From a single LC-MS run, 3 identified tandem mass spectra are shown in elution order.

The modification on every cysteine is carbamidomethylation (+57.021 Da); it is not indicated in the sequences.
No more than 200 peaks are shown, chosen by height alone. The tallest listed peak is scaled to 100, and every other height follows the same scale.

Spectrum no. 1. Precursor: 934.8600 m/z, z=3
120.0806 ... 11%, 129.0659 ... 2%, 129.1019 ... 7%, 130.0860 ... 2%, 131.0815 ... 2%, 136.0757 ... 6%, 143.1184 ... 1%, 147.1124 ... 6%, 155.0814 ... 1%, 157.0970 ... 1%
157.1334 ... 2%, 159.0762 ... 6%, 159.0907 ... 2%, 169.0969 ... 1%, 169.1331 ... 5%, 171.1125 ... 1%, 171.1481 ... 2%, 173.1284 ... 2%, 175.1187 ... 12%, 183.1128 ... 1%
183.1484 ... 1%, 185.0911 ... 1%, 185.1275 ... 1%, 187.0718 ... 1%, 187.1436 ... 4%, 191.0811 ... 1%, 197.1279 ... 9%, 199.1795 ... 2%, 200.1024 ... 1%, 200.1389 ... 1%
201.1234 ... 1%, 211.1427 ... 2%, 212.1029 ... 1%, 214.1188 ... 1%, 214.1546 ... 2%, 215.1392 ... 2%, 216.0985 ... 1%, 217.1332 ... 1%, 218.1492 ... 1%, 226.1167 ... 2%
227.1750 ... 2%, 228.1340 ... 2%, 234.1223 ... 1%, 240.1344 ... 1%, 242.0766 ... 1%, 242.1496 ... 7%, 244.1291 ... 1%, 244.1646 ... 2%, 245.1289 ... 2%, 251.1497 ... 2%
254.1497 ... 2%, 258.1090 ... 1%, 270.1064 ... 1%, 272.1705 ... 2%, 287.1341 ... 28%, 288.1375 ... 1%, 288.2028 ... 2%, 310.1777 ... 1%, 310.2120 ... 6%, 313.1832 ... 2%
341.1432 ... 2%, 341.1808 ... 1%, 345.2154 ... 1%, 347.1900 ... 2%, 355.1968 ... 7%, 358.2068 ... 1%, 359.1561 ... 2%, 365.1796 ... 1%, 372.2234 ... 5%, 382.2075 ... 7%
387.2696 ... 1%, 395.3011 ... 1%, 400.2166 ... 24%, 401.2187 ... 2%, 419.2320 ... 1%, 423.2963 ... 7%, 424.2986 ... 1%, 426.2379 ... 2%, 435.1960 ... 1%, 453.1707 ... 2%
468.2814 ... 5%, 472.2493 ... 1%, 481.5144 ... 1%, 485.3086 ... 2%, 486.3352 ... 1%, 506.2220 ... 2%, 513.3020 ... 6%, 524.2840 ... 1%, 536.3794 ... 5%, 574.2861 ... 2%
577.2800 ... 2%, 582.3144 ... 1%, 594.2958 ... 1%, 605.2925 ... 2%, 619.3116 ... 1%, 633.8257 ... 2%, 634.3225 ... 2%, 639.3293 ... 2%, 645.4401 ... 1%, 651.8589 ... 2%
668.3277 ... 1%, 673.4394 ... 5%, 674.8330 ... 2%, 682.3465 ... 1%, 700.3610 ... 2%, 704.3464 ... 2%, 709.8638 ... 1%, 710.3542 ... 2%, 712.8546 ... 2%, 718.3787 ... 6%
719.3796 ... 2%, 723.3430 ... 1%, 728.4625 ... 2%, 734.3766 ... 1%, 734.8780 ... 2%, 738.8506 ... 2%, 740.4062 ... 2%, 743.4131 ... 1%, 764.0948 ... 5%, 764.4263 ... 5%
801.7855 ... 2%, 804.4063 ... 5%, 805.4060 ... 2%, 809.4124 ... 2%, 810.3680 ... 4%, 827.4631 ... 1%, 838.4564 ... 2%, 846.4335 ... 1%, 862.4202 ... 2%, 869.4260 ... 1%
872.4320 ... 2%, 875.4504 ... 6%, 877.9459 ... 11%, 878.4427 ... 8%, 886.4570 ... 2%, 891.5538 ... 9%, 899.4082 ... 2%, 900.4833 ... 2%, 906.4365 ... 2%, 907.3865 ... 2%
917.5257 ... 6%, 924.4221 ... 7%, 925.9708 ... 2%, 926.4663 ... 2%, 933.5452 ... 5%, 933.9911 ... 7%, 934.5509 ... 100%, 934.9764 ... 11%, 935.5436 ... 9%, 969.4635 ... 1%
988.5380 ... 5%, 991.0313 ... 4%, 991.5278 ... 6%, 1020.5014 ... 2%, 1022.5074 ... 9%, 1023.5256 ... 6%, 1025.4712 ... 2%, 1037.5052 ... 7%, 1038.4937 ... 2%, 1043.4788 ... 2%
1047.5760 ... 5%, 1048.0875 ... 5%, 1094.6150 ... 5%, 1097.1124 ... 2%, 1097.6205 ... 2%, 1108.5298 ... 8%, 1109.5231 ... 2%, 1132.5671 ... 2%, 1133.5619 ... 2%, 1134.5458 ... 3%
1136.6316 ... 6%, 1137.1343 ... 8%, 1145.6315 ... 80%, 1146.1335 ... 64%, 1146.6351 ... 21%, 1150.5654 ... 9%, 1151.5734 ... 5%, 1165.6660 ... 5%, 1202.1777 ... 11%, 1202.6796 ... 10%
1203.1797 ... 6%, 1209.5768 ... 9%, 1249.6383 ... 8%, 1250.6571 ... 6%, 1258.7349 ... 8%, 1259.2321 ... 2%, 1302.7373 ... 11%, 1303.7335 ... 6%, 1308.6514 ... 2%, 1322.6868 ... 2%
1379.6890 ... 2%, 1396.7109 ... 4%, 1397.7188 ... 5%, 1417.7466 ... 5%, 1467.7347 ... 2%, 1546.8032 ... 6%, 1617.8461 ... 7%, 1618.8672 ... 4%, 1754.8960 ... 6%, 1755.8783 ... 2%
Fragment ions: y1 at 175.1187 | y2 at 288.2028 | y3 at 387.2696 | y4 at 486.3352 | y6 at 728.4625 | y9 at 1094.6150 | y10 at 1165.6660 | y11 at 1302.7373 | y11(2+) at 651.8589 | y12 at 1417.7466 | y13 at 1546.8032 | y14 at 1617.8461 | y14(2+) at 809.4124 | y15 at 1754.8960 | y15(2+) at 877.9459 | y17(2+) at 991.0313 | y18(2+) at 1047.5760 | y19(2+) at 1097.1124 | y20(2+) at 1145.6315 | y21(2+) at 1202.1777 | y22(2+) at 1258.7349 | b2 at 159.0762 | b3 at 287.1341 | b4 at 400.2166 | b5 at 513.3020 | y12-H2O(2+) at 700.3610 | y15-NH3(2+) at 869.4260 | y16-NH3(2+) at 925.9708 | y20-H2O(2+) at 1136.6316 | b3-NH3 at 270.1064 | b4-H2O at 382.2075 | a2 at 131.0815 | a4 at 372.2234 | a5 at 485.3086 | internal PV-CO at 169.1331 | internal LP-CO at 183.1484 | internal PV at 197.1279 | internal LL-CO at 199.1795 | internal AQ at 200.1024 | internal LP at 211.1427 | internal QL-CO at 214.1546 | internal LL at 227.1750 | internal QL at 242.1496 | internal LH at 251.1497 | internal LPV at 310.2120 | internal LLPV at 423.2963 | internal HAED at 453.1707 | internal PVLLL at 536.3794 | internal PVLLLH at 673.4394 | b3 iso1 at 288.1375 | b4 iso1 at 401.2187 | internal LLPV iso1 at 424.2986 | y15(2+) iso1 at 878.4427 | y16-NH3(2+) iso1 at 926.4663 | y17(2+) iso1 at 991.5278 | y19(2+) iso1 at 1097.6205 | y20-H2O(2+) iso1 at 1137.1343 | y20(2+) iso1 at 1146.1335 | y20(2+) iso2 at 1146.6351 | y21(2+) iso1 at 1202.6796 | y21(2+) iso2 at 1203.1797 | y22(2+) iso1 at 1259.2321 | y11 iso1 at 1303.7335
Top hit: SAQLLPVLLLHAEDHATQHLEVVLR
Certainty: very strong
Molecular formula: C126H208N36O36
Precursor error: +1.1 ppm
Cleavages seen: 19 of 24
Species: Homo sapiens

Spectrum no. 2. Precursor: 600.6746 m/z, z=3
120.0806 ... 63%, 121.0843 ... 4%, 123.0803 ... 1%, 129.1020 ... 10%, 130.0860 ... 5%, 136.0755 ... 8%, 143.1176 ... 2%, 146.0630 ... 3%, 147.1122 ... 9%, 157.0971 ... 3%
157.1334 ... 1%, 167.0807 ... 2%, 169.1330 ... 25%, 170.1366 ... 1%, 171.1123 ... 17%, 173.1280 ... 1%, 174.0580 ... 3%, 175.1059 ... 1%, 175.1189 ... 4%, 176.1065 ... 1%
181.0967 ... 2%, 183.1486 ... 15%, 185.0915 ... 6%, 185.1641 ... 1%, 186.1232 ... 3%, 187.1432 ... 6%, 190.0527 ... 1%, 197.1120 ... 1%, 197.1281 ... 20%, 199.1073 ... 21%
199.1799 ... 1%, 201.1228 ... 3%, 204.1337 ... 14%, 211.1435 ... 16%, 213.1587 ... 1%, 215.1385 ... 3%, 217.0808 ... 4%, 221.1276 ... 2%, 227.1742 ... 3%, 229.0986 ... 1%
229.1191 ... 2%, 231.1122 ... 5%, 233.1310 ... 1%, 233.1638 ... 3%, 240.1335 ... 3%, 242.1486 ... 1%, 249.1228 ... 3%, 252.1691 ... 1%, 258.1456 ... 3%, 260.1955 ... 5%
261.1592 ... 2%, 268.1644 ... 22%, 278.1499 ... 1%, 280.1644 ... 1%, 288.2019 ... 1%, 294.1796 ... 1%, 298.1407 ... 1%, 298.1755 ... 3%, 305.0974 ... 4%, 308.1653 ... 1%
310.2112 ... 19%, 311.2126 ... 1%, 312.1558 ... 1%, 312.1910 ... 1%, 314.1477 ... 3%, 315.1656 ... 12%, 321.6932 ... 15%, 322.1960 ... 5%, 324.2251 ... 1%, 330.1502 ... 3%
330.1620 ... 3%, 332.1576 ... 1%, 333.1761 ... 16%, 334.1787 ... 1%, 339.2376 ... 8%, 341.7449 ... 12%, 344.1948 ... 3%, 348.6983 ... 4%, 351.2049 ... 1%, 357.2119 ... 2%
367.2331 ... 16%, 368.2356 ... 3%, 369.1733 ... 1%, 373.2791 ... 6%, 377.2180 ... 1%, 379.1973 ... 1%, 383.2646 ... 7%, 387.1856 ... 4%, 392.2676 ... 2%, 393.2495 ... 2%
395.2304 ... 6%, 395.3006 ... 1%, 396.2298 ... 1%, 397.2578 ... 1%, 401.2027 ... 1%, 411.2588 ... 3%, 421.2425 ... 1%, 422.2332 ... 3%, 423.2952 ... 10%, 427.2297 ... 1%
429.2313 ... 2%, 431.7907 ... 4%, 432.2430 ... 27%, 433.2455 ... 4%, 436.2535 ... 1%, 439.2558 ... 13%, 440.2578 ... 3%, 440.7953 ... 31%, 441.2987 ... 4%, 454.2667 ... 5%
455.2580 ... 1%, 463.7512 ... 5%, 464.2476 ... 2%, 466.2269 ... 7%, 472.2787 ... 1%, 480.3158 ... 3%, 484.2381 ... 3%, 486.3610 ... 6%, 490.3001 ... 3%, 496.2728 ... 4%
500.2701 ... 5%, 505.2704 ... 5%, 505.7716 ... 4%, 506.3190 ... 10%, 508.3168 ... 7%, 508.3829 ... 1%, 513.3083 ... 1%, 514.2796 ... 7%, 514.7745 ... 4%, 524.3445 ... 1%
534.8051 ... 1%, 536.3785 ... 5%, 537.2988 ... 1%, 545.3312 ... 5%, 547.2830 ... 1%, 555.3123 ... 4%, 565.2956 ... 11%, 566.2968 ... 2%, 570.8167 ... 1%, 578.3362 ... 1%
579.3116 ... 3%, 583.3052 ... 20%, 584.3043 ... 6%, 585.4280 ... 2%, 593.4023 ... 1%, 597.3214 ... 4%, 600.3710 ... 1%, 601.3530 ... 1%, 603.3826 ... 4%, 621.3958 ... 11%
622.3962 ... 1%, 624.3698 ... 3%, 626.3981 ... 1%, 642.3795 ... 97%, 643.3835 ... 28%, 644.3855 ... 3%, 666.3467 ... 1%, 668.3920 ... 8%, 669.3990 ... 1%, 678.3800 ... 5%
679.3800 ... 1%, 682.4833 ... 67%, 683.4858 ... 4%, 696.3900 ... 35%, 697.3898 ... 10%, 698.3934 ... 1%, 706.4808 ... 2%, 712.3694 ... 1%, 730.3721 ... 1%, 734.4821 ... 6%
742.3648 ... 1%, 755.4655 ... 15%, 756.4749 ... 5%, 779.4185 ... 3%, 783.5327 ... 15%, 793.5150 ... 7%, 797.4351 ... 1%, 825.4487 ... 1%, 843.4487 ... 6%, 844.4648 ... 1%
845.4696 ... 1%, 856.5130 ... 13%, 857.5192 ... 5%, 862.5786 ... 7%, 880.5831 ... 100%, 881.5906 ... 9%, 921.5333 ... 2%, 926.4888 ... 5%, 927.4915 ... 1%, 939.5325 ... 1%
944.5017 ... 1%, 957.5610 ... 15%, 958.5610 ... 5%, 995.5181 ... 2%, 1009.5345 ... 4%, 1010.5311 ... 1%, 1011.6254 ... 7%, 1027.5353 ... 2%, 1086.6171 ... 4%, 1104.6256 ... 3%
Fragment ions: y1 at 147.1122 | y2 at 204.1337 | y3 at 333.1761 | y4 at 432.2430 | y5 at 545.3312 | y6 at 642.3795 | y6(2+) at 321.6932 | y7 at 755.4655 | y8 at 856.5130 | y9 at 957.5610 | y10 at 1104.6256 | b2 at 197.1281 | b3 at 268.1644 | b4 at 367.2331 | b5 at 454.2667 | b6 at 583.3052 | b7 at 696.3900 | b9 at 944.5017 | y1-H2O at 129.1020 | y1-NH3 at 130.0860 | y2-H2O at 186.1232 | y3-H2O at 315.1656 | y10-H2O at 1086.6171 | b5-H2O at 436.2535 | b6-H2O at 565.2956 | b7-H2O at 678.3800 | b8-H2O at 825.4487 | b9-H2O at 926.4888 | b10-H2O at 1027.5353 | a2 at 169.1330 | a4 at 339.2376 | a6 at 555.3123 | a7 at 668.3920 | internal VA-CO at 143.1176 | internal VA at 171.1123 | internal LP-CO at 183.1486 | internal IV-CO at 185.1641 | internal TL-CO at 187.1432 | internal VQ(+0.98)-CO at 201.1228 | internal LP at 211.1435 | internal IV at 213.1587 | internal TL at 215.1385 | internal SE at 217.0808 | internal FT-CO at 221.1276 | internal VQ(+0.98) at 229.1191 | internal FT-H2O at 231.1122 | internal LF-CO at 233.1638 | internal AVS-H2O at 240.1335 | internal FT at 249.1228 | internal AVS at 258.1456 | internal LF at 261.1592 | internal TLP-H2O at 294.1796 | internal PIV at 310.2112 | internal SEL-H2O at 312.1558 | internal TLP at 312.1910 | internal LPI at 324.2251 | internal SEL at 330.1620 | internal VAVS at 357.2119 | internal AVSE at 387.1856 | internal LPIV at 423.2952 | internal VSEL at 429.2313 | internal PIVQ(+0.98) at 439.2558 | internal PIVQ(+0.98)G at 496.2728 | immonium F at 120.0806 | immonium F iso1 at 121.0843 | a2 iso1 at 170.1366 | internal PIV iso1 at 311.2126 | y6(2+) iso1 at 322.1960 | y3 iso1 at 334.1787 | b4 iso1 at 368.2356 | y4 iso1 at 433.2455 | internal PIVQ(+0.98) iso1 at 440.2578 | b6-H2O iso1 at 566.2968 | b6 iso1 at 584.3043 | y6 iso1 at 643.3835 | y6 iso2 at 644.3855 | a7 iso1 at 669.3990 | b7-H2O iso1 at 679.3800 | b7 iso1 at 697.3898 | b7 iso2 at 698.3934 | y7 iso1 at 756.4749 | y8 iso1 at 857.5192 | b9-H2O iso1 at 927.4915 | y9 iso1 at 958.5610
Top hit: PVAVSELFTTLPIVQ(+0.98)GK
Certainty: very strong
Molecular formula: C84H138N18O25
Precursor error: -3.4 ppm
Cleavages seen: 15 of 16
Species: Homo sapiens

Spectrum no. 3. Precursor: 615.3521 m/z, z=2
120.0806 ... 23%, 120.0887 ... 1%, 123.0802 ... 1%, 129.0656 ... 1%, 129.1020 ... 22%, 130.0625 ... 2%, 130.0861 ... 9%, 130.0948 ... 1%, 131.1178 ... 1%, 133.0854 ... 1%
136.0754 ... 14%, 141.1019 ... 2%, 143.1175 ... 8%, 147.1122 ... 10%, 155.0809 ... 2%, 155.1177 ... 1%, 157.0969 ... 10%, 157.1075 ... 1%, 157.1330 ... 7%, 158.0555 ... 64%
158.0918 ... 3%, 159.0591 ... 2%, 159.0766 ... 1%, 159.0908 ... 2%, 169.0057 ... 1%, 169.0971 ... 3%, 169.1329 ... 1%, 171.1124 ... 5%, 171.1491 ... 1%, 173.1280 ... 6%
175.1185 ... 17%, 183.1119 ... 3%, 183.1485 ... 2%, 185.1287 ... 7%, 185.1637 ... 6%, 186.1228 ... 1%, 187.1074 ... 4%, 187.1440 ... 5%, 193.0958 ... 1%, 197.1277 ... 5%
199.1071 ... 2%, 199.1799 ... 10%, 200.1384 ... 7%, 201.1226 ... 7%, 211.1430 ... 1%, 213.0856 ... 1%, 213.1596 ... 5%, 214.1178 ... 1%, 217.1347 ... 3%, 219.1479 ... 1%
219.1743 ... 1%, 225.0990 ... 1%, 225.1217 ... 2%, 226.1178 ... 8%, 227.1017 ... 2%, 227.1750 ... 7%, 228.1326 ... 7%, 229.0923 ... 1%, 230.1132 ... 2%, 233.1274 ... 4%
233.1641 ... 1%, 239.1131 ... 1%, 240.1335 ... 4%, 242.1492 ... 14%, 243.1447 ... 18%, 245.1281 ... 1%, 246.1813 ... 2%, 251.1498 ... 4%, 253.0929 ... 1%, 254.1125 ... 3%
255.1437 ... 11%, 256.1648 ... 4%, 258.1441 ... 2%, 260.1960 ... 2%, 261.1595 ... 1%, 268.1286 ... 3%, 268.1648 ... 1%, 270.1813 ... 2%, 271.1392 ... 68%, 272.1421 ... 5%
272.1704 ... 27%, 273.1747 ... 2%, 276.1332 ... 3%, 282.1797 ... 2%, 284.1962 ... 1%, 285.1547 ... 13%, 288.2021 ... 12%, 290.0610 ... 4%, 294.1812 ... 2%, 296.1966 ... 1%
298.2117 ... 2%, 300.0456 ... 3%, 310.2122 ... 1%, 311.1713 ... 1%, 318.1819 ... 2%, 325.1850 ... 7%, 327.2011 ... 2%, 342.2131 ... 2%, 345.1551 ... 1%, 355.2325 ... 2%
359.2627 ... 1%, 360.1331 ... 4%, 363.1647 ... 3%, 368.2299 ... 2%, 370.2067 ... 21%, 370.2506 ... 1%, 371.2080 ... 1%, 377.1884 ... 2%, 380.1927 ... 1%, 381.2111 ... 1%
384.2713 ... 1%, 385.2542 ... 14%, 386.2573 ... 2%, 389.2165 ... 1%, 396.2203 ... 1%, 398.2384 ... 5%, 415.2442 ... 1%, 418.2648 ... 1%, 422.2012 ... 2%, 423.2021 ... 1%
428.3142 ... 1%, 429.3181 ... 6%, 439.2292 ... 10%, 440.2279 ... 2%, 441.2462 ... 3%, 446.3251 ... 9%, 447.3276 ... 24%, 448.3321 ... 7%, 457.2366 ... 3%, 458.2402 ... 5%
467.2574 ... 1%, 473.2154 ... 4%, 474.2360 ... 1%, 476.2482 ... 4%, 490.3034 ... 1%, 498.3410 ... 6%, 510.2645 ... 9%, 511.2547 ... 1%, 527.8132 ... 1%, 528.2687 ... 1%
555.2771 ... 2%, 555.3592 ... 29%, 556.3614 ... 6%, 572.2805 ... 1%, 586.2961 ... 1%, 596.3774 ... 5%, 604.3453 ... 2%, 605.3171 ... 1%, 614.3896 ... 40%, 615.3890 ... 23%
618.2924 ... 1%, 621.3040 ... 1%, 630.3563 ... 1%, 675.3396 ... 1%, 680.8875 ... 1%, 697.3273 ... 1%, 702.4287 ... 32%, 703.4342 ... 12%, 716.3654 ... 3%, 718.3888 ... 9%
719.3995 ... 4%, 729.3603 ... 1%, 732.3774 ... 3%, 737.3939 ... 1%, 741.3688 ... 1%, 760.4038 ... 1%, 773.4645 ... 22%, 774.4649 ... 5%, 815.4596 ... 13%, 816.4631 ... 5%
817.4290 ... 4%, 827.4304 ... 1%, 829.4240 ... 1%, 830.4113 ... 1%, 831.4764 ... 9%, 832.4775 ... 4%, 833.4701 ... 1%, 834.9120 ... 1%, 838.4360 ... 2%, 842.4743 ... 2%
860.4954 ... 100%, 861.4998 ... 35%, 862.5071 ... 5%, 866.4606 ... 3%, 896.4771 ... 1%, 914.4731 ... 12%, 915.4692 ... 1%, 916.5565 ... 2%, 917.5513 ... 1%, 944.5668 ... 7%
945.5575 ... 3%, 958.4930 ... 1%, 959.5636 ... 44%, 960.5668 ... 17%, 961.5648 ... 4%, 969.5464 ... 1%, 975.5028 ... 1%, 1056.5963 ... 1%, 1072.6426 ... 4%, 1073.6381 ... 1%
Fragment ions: y1 at 175.1185 | y2 at 272.1704 | y3 at 385.2542 | y4 at 498.3410 | y5 at 555.3592 | y6 at 702.4287 | y7 at 773.4645 | y8 at 860.4954 | y9 at 959.5636 | y10 at 1072.6426 | b1 at 158.0555 | b2 at 271.1392 | b3 at 370.2067 | b4 at 457.2366 | b6 at 675.3396 | y1-H2O at 157.1075 | y1-NH3 at 158.0918 | y2-NH3 at 255.1437 | y3-NH3 at 368.2299 | b2-NH3 at 254.1125 | b4-H2O at 439.2292 | b5-H2O at 510.2645 | b5-NH3 at 511.2547 | b8-H2O at 827.4304 | a1 at 130.0625 | a2 at 243.1447 | a3 at 342.2131 | internal GI-CO at 143.1175 | internal SA at 159.0766 | internal VS-H2O at 169.0971 | internal GI at 171.1124 | internal IP-CO at 183.1485 | internal IV-CO at 185.1637 | internal VS at 187.1074 | internal II-CO at 199.1799 | internal IP at 211.1430 | internal IV at 213.1596 | internal II at 227.1750 | internal VSA-H2O at 240.1335 | internal VSA at 258.1441 | internal AFG at 276.1332 | internal GII at 284.1962 | internal FGI at 318.1819 | internal SAFG at 363.1647 | internal AFGI at 389.2165 | immonium F at 120.0806 | b1 iso1 at 159.0591 | b2 iso1 at 272.1421 | y2 iso1 at 273.1747 | b3 iso1 at 371.2080 | y3 iso1 at 386.2573 | y5 iso1 at 556.3614 | y6 iso1 at 703.4342 | y7 iso1 at 774.4649 | y8 iso1 at 861.4998 | y8 iso2 at 862.5071 | y9 iso1 at 960.5668 | y9 iso2 at 961.5648 | y10 iso1 at 1073.6381
Top hit: (+43.01)-NIVSAFGIIPR
Certainty: very strong
Molecular formula: C56H92N16O15
Precursor error: -2.6 ppm
Cleavages seen: 10 of 10
Species: Homo sapiens

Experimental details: Source organism: Homo sapiens. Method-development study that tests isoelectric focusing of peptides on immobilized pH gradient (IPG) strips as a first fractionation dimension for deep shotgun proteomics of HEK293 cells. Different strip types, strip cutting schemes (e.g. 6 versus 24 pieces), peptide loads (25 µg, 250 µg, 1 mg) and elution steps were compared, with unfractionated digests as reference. Conditions of this sample: run type: fraction series; strain: HEK293; material: cells; dose: 1 mg peptide; fraction: 04. Proteolysis: trypsin. Fragmentation by HCD.